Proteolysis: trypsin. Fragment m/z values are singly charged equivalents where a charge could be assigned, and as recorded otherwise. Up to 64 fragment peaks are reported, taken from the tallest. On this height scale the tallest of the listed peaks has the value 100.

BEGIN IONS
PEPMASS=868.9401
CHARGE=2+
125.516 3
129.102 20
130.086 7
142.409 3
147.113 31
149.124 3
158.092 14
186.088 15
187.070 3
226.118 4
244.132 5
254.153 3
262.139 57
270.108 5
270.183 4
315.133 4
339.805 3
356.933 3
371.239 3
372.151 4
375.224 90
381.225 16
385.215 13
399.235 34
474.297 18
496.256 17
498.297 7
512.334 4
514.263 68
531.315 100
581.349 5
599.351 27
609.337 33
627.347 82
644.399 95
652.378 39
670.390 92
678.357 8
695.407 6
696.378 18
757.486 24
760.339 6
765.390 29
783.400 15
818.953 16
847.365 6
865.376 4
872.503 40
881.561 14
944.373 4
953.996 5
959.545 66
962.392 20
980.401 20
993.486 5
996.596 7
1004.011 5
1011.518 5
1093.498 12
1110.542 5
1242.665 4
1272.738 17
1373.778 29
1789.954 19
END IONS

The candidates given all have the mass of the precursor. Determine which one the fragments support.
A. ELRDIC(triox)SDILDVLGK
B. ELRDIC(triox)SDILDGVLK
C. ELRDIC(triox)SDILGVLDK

Best fit: C
Series b and y, matched ions: 13 for A, 13 for B and 16 for C.

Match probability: 90%
Fragment matches:
| m/z | ion |
|---|---|
| 147.11 | y1 |
| 262.14 | y2 |
| 375.22 | y3 |
| 474.30 | y4 |
| 531.32 | y5 |
| 644.40 | y6 |
| 757.49 | y7 |
| 872.50 | y8 |
| 959.55 | y9 |
| 1110.54 | y10 |
| 399.24 | b3 |
| 514.26 | b4 |
| 627.35 | b5 |
| 865.38 | b7 |
| 980.40 | b8 |
| 1093.50 | b9 |
| 129.10 | y1-18 |
| 130.09 | y1-17 |
| 244.13 | y2-18 |
| 381.23 | b3-18 |
| 496.26 | b4-18 |
| 609.34 | b5-18 |
| 760.34 | b6-18 |
| 847.37 | b7-18 |
| 962.39 | b8-18 |
| 371.24 | a3 |
| 599.35 | a5 |
| 270.18 | int(LGV) |